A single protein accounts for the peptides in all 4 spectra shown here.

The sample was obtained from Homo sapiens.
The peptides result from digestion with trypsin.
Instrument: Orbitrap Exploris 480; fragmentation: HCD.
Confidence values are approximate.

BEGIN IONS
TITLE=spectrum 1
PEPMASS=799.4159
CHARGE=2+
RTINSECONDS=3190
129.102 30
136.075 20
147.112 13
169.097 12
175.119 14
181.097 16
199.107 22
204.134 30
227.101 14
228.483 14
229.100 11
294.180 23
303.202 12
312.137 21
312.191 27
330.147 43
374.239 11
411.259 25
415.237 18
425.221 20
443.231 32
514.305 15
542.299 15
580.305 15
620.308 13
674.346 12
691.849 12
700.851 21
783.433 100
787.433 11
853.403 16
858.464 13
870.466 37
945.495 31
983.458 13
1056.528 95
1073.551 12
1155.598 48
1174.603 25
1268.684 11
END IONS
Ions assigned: 147.112 -> y1 +K | 204.134 -> y2 +G | 303.202 -> y3 +V | 374.239 -> y4 +A | 783.433 -> y8 | 870.466 -> y9 +S | 1056.528 -> y11 +GE | 1155.598 -> y12 +V | 1268.684 -> y13 +L | 229.100 -> b2 +MP | 330.147 -> b3 +T | 443.231 -> b4 +L | 542.299 -> b5 +V | 129.102 -> y1-H2O | 312.137 -> b3-H2O | 425.221 -> b4-H2O | 415.237 -> a4 | 514.305 -> a5 | 181.097 -> PT-H2O internal | 199.107 -> PT internal | 294.180 -> PTL-H2O internal | 312.191 -> PTL internal | 411.259 -> PTLV internal | 580.305 -> PPSQAV internal
Putative IDs:
- MPTLVGESPPSQAVGK (99%)

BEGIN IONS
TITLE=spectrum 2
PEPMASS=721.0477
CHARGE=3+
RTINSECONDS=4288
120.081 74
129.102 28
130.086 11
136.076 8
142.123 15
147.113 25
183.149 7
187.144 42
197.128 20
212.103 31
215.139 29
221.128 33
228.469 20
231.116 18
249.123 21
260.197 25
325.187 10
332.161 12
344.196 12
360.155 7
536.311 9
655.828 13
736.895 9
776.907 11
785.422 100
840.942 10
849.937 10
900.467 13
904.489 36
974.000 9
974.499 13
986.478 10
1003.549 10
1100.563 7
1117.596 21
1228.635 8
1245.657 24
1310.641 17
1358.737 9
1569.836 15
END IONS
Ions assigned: 147.113 -> y1 +K | 260.197 -> y2 +I | 536.311 -> y4 +FE | 904.489 -> y7 +PRD | 1003.549 -> y8 +V | 1117.596 -> y9 +N | 1245.657 -> y10 +Q | 1358.737 -> y11 +I | 736.895 -> y12++ +N | 1569.836 -> y13 +P | 785.422 -> y13++ | 849.937 -> y14++ +E | 900.467 -> y15++ +T | 974.000 -> y16++ +F | 215.139 -> b2 +IT | 129.102 -> y1-H2O | 130.086 -> y1-NH3 | 1100.563 -> y9-NH3 | 1228.635 -> y10-NH3 | 776.907 -> y13-NH3++ | 840.942 -> y14-H2O++ | 197.128 -> b2-H2O | 344.196 -> b3-H2O | 187.144 -> a2 | 212.103 -> PN internal | 221.128 -> TF-CO internal | 249.123 -> TF internal | 325.187 -> PNI internal | 120.081 -> Imm-F | 974.499 -> y16++ isotope
Putative IDs:
- ITFTEPNIQNVPRDFEIK (99%)

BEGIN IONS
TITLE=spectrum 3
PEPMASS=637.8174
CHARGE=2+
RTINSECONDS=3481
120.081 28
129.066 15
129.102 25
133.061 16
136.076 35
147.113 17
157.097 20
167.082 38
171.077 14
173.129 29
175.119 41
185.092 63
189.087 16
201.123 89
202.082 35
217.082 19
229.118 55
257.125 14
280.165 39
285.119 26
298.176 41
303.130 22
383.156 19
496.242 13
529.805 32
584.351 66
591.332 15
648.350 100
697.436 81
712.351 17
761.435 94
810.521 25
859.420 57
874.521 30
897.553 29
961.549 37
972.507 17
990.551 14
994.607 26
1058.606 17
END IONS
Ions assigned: 147.113 -> y1 +K | 712.351 -> y6 | 859.420 -> y7 +F | 972.507 -> y8 +I | 202.082 -> b2 +SN | 303.130 -> b3 +T | 129.102 -> y1-H2O | 285.119 -> b3-H2O | 120.081 -> Imm-F | 136.076 -> Imm-Y
Putative IDs:
- SNTIFSDSYIK (99%)

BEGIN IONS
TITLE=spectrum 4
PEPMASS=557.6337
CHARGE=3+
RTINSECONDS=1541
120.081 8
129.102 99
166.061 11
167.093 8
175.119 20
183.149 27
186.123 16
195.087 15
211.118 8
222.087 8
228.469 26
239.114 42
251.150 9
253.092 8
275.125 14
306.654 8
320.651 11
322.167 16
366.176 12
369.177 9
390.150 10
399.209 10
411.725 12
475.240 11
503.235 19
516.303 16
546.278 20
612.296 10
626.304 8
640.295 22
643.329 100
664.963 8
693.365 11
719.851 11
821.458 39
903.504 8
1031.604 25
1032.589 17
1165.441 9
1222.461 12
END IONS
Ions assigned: 821.458 -> y6 | 1031.604 -> y8 +PI | 516.303 -> y8++ | 275.125 -> b2 +HH | 390.150 -> b3 +D | 503.235 -> b4 +I | 640.295 -> b5 +H | 320.651 -> b5++ | 369.177 -> b6++ +P | 129.102 -> y1-H2O | 475.240 -> a4 | 612.296 -> a5 | 366.176 -> HDI internal
Putative IDs:
- HHDIHPINQYLRK (99%)

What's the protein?
DNA polymerase theta (POLQ, O75417).